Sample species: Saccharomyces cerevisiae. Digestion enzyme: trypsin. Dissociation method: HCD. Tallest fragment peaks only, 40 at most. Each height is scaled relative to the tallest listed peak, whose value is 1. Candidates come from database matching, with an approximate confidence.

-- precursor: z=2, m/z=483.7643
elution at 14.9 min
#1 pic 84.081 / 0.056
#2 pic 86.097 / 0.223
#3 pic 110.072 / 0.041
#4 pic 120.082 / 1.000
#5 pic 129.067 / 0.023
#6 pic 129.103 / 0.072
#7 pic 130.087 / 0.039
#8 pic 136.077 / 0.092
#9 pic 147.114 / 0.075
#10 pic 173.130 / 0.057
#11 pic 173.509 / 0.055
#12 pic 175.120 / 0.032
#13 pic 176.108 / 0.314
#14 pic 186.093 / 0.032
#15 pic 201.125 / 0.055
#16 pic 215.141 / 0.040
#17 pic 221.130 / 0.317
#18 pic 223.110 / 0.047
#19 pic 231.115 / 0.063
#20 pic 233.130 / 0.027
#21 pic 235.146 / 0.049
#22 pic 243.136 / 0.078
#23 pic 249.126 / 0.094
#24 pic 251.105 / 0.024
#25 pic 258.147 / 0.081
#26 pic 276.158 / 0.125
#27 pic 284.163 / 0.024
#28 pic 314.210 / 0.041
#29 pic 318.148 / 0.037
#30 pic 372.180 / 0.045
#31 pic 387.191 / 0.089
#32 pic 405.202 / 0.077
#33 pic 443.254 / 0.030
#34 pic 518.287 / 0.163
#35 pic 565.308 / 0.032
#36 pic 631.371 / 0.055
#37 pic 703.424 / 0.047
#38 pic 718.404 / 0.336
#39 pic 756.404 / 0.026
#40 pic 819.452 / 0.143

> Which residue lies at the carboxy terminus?
The residue is lysine (K).

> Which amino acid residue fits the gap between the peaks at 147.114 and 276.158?
Delta = 129.044; match: glutamate (E) (residue mass 129.043).

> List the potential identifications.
{"FTSILEEK": "firm"}

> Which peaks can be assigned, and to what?
y1 147.114; y2 276.158; y3 405.202; y4 518.287; y5 631.371; y6 718.404; y7 819.452; b2 249.126; y1-H2O 129.103; y1-NH3 130.087; y2-H2O 258.147; y3-H2O 387.191; b2-H2O 231.115; b3-H2O 318.148; a2 221.130; int. SI-CO 173.130; int. SI 201.125; int. LE-CO 215.141; int. LE 243.136; int. SIL 314.210; int. LEE 372.180; int. SILE 443.254; immonium K-NH3 84.081; immonium L/I 86.097; immonium F 120.082

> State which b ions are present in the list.
b2.

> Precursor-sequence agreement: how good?
The deviation from the calculated m/z of 483.7608 is +7.3 ppm.

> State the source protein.
Acetylornithine aminotransferase, mitochondrial (ARG8, P18544), residues 14 to 21.

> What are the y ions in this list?
y1, y2, y3, y4, y5, y6 and y7.